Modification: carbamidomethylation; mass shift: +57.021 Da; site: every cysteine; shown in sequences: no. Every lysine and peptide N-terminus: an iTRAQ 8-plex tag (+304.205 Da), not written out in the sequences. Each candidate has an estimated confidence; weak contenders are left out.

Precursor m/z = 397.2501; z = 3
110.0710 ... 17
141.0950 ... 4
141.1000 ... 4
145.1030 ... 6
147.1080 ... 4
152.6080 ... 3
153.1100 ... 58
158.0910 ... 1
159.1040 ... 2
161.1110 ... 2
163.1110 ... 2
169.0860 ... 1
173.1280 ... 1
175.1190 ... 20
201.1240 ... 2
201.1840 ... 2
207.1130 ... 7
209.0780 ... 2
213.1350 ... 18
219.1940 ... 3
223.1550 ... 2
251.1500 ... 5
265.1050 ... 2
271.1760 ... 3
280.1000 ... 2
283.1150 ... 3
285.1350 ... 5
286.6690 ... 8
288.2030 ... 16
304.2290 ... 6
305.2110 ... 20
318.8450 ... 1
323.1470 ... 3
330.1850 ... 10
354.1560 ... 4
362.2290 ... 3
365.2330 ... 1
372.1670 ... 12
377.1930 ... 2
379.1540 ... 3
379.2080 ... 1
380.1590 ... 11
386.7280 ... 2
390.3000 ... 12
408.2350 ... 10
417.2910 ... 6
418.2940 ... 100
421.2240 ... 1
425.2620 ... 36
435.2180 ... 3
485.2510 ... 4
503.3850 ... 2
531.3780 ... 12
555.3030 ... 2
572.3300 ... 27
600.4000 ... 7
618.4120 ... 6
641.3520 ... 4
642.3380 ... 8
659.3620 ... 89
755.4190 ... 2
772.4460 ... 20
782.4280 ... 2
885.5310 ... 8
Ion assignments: 175.1190 y1 +R | 288.2030 y2 +L | 425.2620 y3 +H | 213.1350 y3^2 | 572.3300 y4 +F | 286.6690 y4^2 | 659.3620 y5 +S | 330.1850 y5^2 | 772.4460 y6 +I | 386.7280 y6^2 | 418.2940 b1 +L | 531.3780 b2 +I | 618.4120 b3 +S | 158.0910 y1-NH3 | 271.1760 y2-NH3 | 408.2350 y3-NH3 | 555.3030 y4-NH3 | 641.3520 y5-H2O | 642.3380 y5-NH3 | 755.4190 y6-NH3 | 600.4000 b3-H2O | 390.3000 a1 | 503.3850 a2 | 173.1280 IS-CO internal | 201.1240 IS internal | 223.1550 HL-CO internal | 251.1500 HL internal | 285.1350 FH internal | 354.1560 SFH-H2O internal | 372.1670 SFH internal | 485.2510 ISFH internal | 110.0710 immonium H | 305.2110 intact tag
Suggested sequence: LISFHLR
Confidence in the match: 0.99
Formula: C49[13C]7H92N15[15N]O12
Theoretical neutral mass: 1188.7286 Da
Error: -0.1 ppm
Intensity explained: 75%
Species: Phaeodactylum tricornutum
Measured neutral mass: 1188.728 Da
Residues whose order the peaks leave open: none

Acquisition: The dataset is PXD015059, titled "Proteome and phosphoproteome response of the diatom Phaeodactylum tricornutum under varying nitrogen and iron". Organism of origin: Phaeodactylum tricornutum. The diatom Phaeodactylum tricornutum was grown under varying iron levels over a diel cycle, or under short-term nitrogen changes with different nitrogen sources. The proteome and phosphoproteome were profiled with iTRAQ labelling to find phosphorylation changes tied to nutrient status. Sample details: material: cells. Protein digestion was performed with trypsin. Tandem mass spectra were obtained on LTQ Orbitrap Velos.